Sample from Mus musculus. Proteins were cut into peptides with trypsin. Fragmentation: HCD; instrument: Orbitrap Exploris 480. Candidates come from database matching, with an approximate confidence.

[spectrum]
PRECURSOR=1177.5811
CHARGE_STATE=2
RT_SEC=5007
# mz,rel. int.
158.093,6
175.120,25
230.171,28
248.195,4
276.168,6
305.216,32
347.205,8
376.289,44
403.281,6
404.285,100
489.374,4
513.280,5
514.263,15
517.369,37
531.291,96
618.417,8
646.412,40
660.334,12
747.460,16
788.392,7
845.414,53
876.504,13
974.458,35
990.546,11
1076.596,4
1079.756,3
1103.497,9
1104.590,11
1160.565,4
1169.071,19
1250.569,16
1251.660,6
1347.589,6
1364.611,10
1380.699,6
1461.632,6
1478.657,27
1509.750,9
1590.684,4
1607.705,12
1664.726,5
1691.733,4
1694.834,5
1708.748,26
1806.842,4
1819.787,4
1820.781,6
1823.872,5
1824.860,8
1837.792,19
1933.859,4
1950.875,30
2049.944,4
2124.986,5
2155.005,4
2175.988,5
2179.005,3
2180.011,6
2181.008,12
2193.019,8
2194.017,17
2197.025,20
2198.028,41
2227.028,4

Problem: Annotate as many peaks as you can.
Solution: 404.285: b1; 531.291: y5; 845.414: y8; 376.289: a1; 646.412: b3; 517.369: b2; 974.458: y9; 305.216: cleaved tag; 1950.875: y17; 1478.657: y13; 1708.748: y15; 175.120: y1; 1169.071: prec-NH3²⁺; 1837.792: y16; 747.460: b4; 1250.569: y11; 514.263: y5-NH3; 876.504: b5; 660.334: y6; 1607.705: y14; 990.546: b6; 1104.590: b7; 1364.611: y12; 1103.497: y10; 1509.750: b10; 618.417: a3; 1824.860: b13 isotope; 347.205: y3; 788.392: y7; 1820.781: y16-H2O isotope; 1380.699: b9; 1461.632: y13-NH3; 276.168: y2; 1251.660: b8; 158.093: y1-NH3; 1347.589: y12-NH3; 1694.834: b12; 1823.872: b13; 513.280: y5-H2O; 1933.859: y17-NH3; 1819.787: y16-H2O; 489.374: a2; 1806.842: b13-NH3; 1590.684: y14-NH3; 1691.733: y15-NH3; 1076.596: a7

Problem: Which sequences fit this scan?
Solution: (tmtpro)-VLETENNFEEGQEPSATR - firm

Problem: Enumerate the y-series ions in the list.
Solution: y1, y2, y3, y5, y6, y7, y8, y9, y10, y11, y12, y13, y14, y15, y16 and y17.